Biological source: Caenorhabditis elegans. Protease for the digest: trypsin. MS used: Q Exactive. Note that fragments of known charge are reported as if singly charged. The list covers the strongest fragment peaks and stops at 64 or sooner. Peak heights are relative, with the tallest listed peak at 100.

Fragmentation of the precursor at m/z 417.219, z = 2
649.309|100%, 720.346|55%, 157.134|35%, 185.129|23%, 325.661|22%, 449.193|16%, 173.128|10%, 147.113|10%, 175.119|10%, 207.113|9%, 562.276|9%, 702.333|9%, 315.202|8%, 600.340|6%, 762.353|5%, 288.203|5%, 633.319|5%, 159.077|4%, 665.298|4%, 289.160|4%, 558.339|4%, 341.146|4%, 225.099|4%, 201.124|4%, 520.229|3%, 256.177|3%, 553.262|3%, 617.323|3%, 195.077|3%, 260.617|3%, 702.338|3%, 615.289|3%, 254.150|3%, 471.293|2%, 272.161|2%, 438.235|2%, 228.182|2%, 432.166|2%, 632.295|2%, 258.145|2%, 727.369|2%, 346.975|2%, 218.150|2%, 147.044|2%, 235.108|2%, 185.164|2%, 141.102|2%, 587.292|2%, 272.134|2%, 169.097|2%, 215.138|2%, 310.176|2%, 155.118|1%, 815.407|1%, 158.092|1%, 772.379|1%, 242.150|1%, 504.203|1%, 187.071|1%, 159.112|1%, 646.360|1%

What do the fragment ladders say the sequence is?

The precursor at m/z 417.219 with charge 2+ has a neutral mass of 832.423 Da.

In the y series, reading runs from the C-terminus and begins at water plus a proton (19.018):
y1 175.119: +156.101 = R
y2 289.160: +114.041 = N
y3 449.193: +160.033 = C(+57.02)
y4 562.276: +113.083 = L/I
y5 649.309: +87.033 = S
y6 720.346: +71.037 = A
Step from the final y ion to the whole peptide (MH+): 113.08 = L/I

b ladder, starting at 1.007 for a proton, read from the N-terminus:
b2 185.129: +184.122 = perhaps A + L/I (order unknown)
b3 272.161: +87.032 = S

The peptide that matches is IASLC[Carbamidomethyl]NR, with a calculated mass of 832.423 Da. The mass differences alone cannot distinguish L from I.

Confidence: secure, 99%
Fragment matches: 157.134 = a2, 158.092 = y1-NH3, 159.077 = internal AS, 173.128 = internal SL-CO, 175.119 = y1, 185.129 = b2, 201.124 = internal SL, 254.150 = b3-H2O, 272.134 = y2-NH3, 272.161 = b3, 289.160 = y2, 432.166 = y3-NH3, 449.193 = y3, 562.276 = y4, 649.309 = y5, 702.333 = y6-H2O, 720.346 = y6